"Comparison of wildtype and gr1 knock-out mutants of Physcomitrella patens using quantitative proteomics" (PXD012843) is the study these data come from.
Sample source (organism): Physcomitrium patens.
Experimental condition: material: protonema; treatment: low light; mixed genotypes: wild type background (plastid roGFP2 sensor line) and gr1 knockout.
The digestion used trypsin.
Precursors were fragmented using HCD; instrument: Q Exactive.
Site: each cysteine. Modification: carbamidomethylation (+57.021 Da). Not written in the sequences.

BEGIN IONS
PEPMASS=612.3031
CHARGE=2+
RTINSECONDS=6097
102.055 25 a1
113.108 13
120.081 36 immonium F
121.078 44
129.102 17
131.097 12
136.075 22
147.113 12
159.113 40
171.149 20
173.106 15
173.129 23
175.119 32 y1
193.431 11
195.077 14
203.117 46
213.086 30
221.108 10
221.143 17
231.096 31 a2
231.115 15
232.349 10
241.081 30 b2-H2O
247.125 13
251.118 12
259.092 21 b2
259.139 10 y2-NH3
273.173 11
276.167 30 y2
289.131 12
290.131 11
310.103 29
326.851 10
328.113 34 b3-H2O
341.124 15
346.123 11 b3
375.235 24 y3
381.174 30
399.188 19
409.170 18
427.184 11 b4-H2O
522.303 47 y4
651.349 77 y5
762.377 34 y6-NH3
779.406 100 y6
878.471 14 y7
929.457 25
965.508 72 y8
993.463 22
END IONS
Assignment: EESVQEFVTR
Confidence in the match: fairly high
Formula: C52H82N14O20; Calculated monoisotopic mass: 1222.5830 Da; Intensity explained: 52%; Bond coverage: 8 of 9; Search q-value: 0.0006; Protein match: Protoporphyrinogen oxidase (LOC112286442, A0A2K1LAX3); Protein positions: 221-230; Neutral mass: 1222.592 Da; Order not fixed by the main ion series: none